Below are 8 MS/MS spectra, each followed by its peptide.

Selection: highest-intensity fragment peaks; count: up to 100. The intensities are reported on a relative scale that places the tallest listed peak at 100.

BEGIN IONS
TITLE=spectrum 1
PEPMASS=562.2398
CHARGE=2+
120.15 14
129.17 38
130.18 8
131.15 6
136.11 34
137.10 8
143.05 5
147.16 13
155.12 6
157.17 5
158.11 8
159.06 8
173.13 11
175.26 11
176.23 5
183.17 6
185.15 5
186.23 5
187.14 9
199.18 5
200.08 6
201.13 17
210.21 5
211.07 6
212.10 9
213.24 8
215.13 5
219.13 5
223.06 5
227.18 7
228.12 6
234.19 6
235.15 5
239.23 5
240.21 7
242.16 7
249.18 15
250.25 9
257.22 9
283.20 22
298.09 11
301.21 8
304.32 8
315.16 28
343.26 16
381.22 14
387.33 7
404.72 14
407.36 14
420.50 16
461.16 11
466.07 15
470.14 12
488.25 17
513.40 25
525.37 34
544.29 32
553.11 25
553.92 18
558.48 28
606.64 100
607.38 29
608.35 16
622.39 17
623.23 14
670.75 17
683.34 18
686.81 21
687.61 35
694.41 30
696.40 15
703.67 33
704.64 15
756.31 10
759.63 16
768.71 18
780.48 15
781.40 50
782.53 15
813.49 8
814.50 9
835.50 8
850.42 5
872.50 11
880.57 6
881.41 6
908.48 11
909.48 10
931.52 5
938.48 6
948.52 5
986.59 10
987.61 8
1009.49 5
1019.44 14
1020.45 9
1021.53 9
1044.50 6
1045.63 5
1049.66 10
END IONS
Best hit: NC[+125.0477]SSPEFSK
ID confidence: fairly confident, 90%
Protein's organism: Homo sapiens
Explained peaks:
ion	m/z
immonium F	120.15
y1-H2O	129.17
y1	147.16
y2	234.19
y5^2+	304.32
a2	315.16
b2	343.26
y3	381.22
y5	607.38
y6	694.41
y7	781.40
y7 iso1	782.53
y8	1009.49

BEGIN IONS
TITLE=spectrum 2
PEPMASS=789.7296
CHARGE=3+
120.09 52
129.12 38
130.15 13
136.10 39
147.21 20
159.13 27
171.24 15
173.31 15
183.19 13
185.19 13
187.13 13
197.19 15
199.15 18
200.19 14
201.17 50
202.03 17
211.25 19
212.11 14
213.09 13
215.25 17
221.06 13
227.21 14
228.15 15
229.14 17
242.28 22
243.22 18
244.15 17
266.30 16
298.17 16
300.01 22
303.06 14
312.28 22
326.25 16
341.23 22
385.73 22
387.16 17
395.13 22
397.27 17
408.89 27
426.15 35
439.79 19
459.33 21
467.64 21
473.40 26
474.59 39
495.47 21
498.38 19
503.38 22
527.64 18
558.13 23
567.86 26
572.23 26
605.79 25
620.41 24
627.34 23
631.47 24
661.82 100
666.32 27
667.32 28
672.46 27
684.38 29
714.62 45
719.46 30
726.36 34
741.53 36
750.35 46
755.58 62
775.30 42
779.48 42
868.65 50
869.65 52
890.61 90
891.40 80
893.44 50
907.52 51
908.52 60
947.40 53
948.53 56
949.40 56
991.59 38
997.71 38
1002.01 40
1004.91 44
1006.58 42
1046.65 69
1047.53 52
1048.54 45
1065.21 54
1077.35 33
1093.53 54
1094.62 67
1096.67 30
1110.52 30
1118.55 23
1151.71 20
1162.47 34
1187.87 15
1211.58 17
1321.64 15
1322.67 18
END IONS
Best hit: KHPNEIC[+125.0477]VPMSVEFEELLK
ID confidence: fairly confident, 90%
Protein's organism: Homo sapiens
Explained peaks:
ion	m/z
immonium F	120.09
y1-H2O	129.12
y1	147.21
y3^2+	187.13
y2-H2O	242.28
b2	266.30
b4-H2O	459.33
b7^2+	474.59
b9^2+	572.23
y5	631.47
y11^2+	661.82
b11-H2O^2+	672.46
b6	719.46
y7	907.52
b7	947.40
y8	1006.58
b8	1046.65
b8 iso1	1047.53
y9	1093.53
y11	1321.64

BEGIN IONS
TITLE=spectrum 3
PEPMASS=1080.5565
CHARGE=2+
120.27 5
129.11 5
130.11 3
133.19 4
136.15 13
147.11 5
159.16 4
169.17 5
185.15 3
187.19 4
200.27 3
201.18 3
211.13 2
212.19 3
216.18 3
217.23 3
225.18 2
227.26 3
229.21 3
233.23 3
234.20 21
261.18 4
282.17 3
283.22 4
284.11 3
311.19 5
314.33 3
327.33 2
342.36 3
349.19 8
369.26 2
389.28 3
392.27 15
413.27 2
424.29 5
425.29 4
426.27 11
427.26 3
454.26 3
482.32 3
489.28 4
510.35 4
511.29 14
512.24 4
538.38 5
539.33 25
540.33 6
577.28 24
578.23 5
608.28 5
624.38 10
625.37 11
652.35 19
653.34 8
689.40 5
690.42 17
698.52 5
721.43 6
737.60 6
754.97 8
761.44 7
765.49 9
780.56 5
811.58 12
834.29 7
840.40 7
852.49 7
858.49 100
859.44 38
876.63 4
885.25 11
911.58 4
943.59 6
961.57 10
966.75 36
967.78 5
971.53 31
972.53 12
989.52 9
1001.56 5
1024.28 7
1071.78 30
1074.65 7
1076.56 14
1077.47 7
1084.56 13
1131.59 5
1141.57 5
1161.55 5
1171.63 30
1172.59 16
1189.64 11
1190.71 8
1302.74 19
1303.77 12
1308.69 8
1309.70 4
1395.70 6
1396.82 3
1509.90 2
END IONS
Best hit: LDYFLLSHSLLPALC[+125.0477]DSK
ID confidence: fairly confident, 90%
Protein's organism: Homo sapiens
Explained peaks:
ion	m/z
y1-H2O	129.11
immonium Y	136.15
y1	147.11
b2-H2O	211.13
y2-H2O	216.18
b2	229.21
y2	234.20
y3	349.19
b3	392.27
a4	511.29
b4	539.33
b4 iso1	540.33
y4	577.28
y4 iso1	578.23
a5	624.38
b5	652.35
b5 iso1	653.34
y5	690.42
y12^2+	698.52
y13^2+	754.97
y6	761.44
b6	765.49
y14^2+	811.58
y7-H2O	840.40
b7	852.49
y7	858.49
y7 iso1	859.44
y15^2+	885.25
a8	961.57
y16^2+	966.75
y8	971.53
y8 iso1	972.53
b8	989.52
p-H2O^2+	1071.78
b9	1076.56
b9 iso1	1077.47
y9	1084.56
y10	1171.63
y10 iso1	1172.59
b10	1189.64
b10 iso1	1190.71
b11	1302.74
b11 iso1	1303.77
y11	1308.69
y11 iso1	1309.70
y12	1395.70
y12 iso1	1396.82

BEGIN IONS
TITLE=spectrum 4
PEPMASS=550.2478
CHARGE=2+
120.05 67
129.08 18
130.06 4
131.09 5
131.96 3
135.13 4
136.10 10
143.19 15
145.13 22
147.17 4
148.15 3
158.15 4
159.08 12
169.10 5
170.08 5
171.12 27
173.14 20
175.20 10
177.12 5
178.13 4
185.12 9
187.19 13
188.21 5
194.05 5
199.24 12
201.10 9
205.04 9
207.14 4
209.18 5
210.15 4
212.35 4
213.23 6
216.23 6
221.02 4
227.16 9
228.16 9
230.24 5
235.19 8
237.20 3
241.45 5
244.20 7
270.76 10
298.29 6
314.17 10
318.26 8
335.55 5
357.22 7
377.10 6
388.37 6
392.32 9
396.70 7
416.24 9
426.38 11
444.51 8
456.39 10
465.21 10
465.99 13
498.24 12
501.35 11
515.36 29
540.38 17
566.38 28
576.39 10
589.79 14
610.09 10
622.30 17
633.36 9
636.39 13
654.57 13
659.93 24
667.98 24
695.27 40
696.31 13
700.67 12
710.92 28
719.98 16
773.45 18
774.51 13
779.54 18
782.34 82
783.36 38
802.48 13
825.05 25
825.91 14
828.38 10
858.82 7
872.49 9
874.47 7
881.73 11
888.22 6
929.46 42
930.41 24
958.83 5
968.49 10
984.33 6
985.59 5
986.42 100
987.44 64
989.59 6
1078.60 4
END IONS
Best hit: LGFSEYC[+125.0477]R
ID confidence: fairly confident, 90%
Protein's organism: Homo sapiens
Explained peaks:
ion	m/z
immonium F	120.05
immonium Y	136.10
a2	143.19
y1-NH3	158.15
b2	171.12
y1	175.20
b3	318.26
y6^2+	465.21
y3	566.38
y4	695.27
y4 iso1	696.31
y5	782.34
y5 iso1	783.36
y6	929.46
y6 iso1	930.41
y7	986.42
y7 iso1	987.44

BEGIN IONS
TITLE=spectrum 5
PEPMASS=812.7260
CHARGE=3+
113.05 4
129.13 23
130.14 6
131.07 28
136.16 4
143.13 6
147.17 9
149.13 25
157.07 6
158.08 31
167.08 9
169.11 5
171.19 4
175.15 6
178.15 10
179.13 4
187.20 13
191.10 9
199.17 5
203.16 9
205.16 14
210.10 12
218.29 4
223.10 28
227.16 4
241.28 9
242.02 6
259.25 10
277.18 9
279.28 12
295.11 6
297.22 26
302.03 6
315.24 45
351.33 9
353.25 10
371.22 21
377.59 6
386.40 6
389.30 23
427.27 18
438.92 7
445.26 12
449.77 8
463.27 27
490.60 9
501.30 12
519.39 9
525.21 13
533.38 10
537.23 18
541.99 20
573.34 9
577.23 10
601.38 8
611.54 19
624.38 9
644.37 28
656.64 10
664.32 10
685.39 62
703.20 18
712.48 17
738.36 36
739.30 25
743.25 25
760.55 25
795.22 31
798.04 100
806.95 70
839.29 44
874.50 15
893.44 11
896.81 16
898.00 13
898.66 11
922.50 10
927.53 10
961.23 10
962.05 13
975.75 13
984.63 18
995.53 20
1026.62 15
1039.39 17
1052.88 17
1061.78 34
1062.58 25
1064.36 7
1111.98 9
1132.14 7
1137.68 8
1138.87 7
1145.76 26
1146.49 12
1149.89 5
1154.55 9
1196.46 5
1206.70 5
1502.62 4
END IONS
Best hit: C[+125.0477]TWQLGRPASESPHHHTAPAK
ID confidence: fairly confident, 90%
Protein's organism: Homo sapiens
Explained peaks:
ion	m/z
y1-H2O	129.13
y1	147.17
y3^2+	158.08
y2	218.29
y3-H2O	297.22
a2	302.03
y3	315.24
y4	386.40
y8^2+	449.77
y10^2+ or y15^3+	541.99
y6	624.38
b4	644.37
y13^2+	685.39
y19^3+	703.20
b12-H2O^2+	712.48
p-H2O^3+	806.95
y8 or b15-NH3^2+	898.66
y18^2+	961.23
b16^2+	975.75
y9	995.53
b18^2+	1061.78
b20^2+	1145.76

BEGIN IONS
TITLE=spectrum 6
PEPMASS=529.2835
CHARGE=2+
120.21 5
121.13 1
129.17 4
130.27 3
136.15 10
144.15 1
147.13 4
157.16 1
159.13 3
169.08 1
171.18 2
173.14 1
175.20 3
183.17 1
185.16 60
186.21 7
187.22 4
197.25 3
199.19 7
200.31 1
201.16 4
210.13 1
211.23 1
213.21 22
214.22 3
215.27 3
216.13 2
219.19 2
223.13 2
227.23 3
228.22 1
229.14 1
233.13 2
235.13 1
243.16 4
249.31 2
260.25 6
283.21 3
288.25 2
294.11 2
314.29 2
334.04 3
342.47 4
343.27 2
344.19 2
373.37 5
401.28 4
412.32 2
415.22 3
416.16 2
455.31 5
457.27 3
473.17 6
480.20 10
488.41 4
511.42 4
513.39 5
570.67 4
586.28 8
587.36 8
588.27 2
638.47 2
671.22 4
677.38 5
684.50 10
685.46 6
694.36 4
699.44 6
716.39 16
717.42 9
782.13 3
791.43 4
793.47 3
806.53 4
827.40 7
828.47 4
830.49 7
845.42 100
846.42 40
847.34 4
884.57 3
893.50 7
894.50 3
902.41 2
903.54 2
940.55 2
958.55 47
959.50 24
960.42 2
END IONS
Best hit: VLEC[+125.0477]DIIK
ID confidence: fairly confident, 90%
Explained peaks:
ion	m/z
y1-H2O	129.17
y1	147.13
a2	185.16
b2	213.21
y2	260.25
a3	314.29
y3	373.37
y7^2+	480.20
y4	488.41
y5	716.39
y5 iso1	717.42
y6-H2O	827.40
y6	845.42
y6 iso1	846.42
b7-H2O	893.50
b7-H2O iso1	894.50
y7-H2O	940.55
y7	958.55
y7 iso1	959.50

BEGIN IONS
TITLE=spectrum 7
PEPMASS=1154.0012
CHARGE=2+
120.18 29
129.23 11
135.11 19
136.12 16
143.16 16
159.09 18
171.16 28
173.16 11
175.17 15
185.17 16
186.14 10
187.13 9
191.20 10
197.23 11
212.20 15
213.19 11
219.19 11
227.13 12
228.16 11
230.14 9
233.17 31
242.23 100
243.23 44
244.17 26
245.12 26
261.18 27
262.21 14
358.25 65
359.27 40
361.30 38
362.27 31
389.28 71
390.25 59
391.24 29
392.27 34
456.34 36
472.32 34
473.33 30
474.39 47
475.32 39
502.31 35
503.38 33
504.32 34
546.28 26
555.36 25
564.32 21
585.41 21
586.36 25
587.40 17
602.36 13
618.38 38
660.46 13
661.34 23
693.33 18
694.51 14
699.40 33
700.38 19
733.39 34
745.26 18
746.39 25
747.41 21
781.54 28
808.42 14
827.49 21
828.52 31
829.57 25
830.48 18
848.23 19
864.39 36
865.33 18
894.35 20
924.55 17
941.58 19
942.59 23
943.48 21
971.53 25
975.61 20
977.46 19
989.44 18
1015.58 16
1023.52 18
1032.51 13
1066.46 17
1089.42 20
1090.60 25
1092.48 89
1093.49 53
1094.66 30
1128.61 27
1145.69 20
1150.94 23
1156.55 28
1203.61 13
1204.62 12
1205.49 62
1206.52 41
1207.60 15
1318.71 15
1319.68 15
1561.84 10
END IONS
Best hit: EDFATFDYILC[+125.0477]MDESNLR
ID confidence: fairly confident, 90%
Protein's organism: Homo sapiens
Explained peaks:
ion	m/z
immonium F	120.18
immonium Y	136.12
y1	175.17
b2-H2O	227.13
b2	245.12
b3	392.27
y4-NH3	472.32
b5-H2O	546.28
b5	564.32
y5	618.38
b6-H2O	693.33
y6	733.39
b7-H2O	808.42
y7	864.39
y7 iso1	865.33
b8	989.44
y8	1092.48
y8 iso1	1093.49
y9	1205.49
y9 iso1	1206.52
y10	1318.71
y10 iso1	1319.68

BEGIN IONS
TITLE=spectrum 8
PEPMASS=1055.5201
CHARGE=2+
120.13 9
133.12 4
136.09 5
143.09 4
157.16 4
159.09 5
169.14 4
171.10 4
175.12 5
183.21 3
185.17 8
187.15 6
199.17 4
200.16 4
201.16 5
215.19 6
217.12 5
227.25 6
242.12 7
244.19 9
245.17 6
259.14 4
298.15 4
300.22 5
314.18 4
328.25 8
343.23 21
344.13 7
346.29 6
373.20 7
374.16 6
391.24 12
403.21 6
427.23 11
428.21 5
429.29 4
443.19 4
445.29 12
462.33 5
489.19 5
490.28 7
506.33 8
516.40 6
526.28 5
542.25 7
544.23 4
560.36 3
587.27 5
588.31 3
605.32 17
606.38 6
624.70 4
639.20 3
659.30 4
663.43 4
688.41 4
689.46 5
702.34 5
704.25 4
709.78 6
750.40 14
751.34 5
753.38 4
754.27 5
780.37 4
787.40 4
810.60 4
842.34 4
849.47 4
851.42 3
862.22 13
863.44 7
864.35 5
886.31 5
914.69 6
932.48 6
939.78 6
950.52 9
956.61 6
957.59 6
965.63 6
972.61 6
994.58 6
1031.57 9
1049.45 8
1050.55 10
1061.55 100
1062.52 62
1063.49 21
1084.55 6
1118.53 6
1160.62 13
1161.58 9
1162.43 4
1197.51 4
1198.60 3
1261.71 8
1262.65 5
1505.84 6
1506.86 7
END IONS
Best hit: VDQFDPFTVPTISFIC[+125.0477]R
ID confidence: fairly confident, 90%
Protein's organism: Homo sapiens
Explained peaks:
ion	m/z
immonium F	120.13
y1-H2O	157.16
y1	175.12
a2	187.15
b2	215.19
b3	343.23
y2	403.21
a4	462.33
b4	490.28
y3	516.40
b5-H2O	587.27
b5	605.32
b5 iso1	606.38
y4	663.43
b6	702.34
y5	750.40
y5 iso1	751.34
b7	849.47
y6	863.44
b8-H2O	932.48
b8	950.52
b9-H2O	1031.57
b9	1049.45
y8	1061.55
y8 iso1	1062.52
y9	1160.62
y9 iso1	1161.58
y10	1261.71
y10 iso1	1262.65
y12	1505.84
y12 iso1	1506.86

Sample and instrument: The sample was prepared from Homo sapiens. Digestion: trypsin. Fragment masses are of low resolution, good to about 0.5 m/z.